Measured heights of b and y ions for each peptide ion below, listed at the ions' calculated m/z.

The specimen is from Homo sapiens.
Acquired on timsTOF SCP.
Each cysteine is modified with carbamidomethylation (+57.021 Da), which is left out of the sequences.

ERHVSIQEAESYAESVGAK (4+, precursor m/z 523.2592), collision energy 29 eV
275.17 22 y3
286.15 35 b2
374.24 49 y4
423.21 33 b3
425.73 61 b7++
461.27 37 y5
490.25 68 b8++
522.28 38 b4
525.77 53 b9++
590.29 52 b10++
590.31 52 y6
609.31 49 b5
633.81 36 b11++
661.35 100 y7
722.39 22 b6
750.86 49 b13++
824.41 22 y8
850.45 34 b7
911.45 18 y9
979.50 29 b8
1040.49 3 y10
1050.53 16 b9
1179.58 20 b10
1266.61 13 b11

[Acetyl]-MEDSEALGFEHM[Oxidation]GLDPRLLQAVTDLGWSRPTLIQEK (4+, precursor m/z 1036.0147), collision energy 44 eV
276.16 100 y2
418.13 66 b3
634.20 77 b5
705.24 77 b6
714.40 80 y12++
875.35 48 b8
1043.96 44 b18++

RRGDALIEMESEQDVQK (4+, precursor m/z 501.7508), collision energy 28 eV
275.17 36 y2
335.19 100 b6++
374.24 46 y3
391.74 47 b7++
417.20 51 y7++
456.26 64 b8++
485.26 53 b4
489.27 43 y4
521.78 64 b9++
586.30 41 b10++
617.33 62 y5
669.38 46 b6
694.34 68 b12++
746.37 32 y6
833.40 72 y7
911.51 49 b8
962.44 29 y8

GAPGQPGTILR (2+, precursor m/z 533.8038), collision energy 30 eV
283.14 41 b4
288.20 14 y2
401.29 5 y3
411.20 20 b5
502.33 6 y4
559.36 16 y5
656.41 100 y6
666.32 5 b8
784.47 12 y7
841.49 36 y8
938.54 11 y9

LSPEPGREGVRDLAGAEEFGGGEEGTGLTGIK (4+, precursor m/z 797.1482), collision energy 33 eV
317.22 83 y3
588.30 96 y13++
588.37 27 y6
661.83 57 y14++
746.44 53 y8
803.42 100 b16++
875.48 38 y9
890.42 89 y19++
932.46 72 b18++
1118.57 45 y12

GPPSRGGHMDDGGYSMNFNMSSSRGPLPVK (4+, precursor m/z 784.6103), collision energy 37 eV
246.18 34 y2
252.13 28 b3
343.23 37 y3
373.69 100 b8++
439.21 49 b9++
495.27 20 b5
496.72 36 b10++
552.29 37 b6
553.37 34 y5
554.24 30 b11++
579.82 27 y11++
582.75 31 b12++
609.31 27 b7
611.26 41 b13++
636.84 25 y12++
692.79 17 b14++
736.30 29 b15++
746.37 20 b8
767.40 25 y14++
801.82 40 b16++
832.92 46 y15++
858.85 59 b17++
876.43 24 y16++
877.41 29 b9
932.38 19 b18++
940.56 26 y9
957.96 56 y17++
986.47 45 y18++
989.40 16 b19++
1014.99 17 y19++
1027.59 36 y10
1072.50 44 y20++
1107.46 16 b11

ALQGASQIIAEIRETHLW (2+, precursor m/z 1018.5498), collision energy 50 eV
370.21 86 b4
455.24 30 y3
528.28 87 b6
556.29 57 y4
769.42 94 b8
841.43 32 y6
882.50 79 b9
954.52 100 y7
1083.56 45 y8
1267.68 46 y10
1380.76 47 y11

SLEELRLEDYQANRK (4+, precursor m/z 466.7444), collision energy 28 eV
303.21 87 y2
390.21 84 y6++
417.26 61 y3
488.29 100 y4
512.25 53 y8++
572.29 46 b5
616.35 54 y5
646.84 29 y10++
703.38 99 y11++
767.90 70 y12++
779.42 16 y6
832.42 57 y13++
894.44 39 y7
1023.49 32 y8

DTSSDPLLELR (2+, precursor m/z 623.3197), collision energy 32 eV
288.20 72 y2
417.25 85 y3
506.17 100 b5
530.33 57 y4
643.41 39 y5
716.31 7 b7
740.47 93 y6
855.49 62 y7
942.53 59 y8
1029.56 67 y9

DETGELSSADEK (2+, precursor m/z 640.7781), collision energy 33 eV
245.08 52 b2
276.16 30 y2
346.12 45 b3
391.18 20 y3
403.15 42 b4
462.22 33 y4
532.19 49 b5
549.25 64 y5
636.28 65 y6
645.27 36 b6
732.30 17 b7
749.37 70 y7
878.41 28 y8
935.43 100 y9
1036.48 16 y10

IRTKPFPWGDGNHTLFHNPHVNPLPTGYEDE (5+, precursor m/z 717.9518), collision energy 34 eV
263.09 73 y2
298.70 100 b5++
372.23 6 b6++
392.13 40 y3
499.34 13 b4
555.19 56 y4
599.82 12 b10++
612.21 47 y5
685.35 87 b12++
734.34 69 y13++
743.46 62 b6
753.88 72 b13++
804.41 55 b14++
810.32 62 y7
860.95 53 b15++
1226.62 56 b21++

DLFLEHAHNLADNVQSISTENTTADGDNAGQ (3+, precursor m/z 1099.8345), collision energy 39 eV
275.14 86 y3
389.18 82 y4
618.31 99 b5
631.32 95 b11++
676.25 72 y7
745.85 57 b13++
747.29 28 y8
795.39 83 b14++
848.34 74 y9
859.42 66 b15++
902.93 23 b16++
949.39 27 y10
959.48 100 b17++
1002.99 85 b18++
1063.43 33 y11
1175.06 67 b21++
1190.60 47 b10
1192.47 50 y12
1261.63 84 b11
1293.52 7 y13
1311.63 49 b24++
1369.14 77 b25++
1380.55 18 y14
1493.64 9 y15
1547.70 65 b29++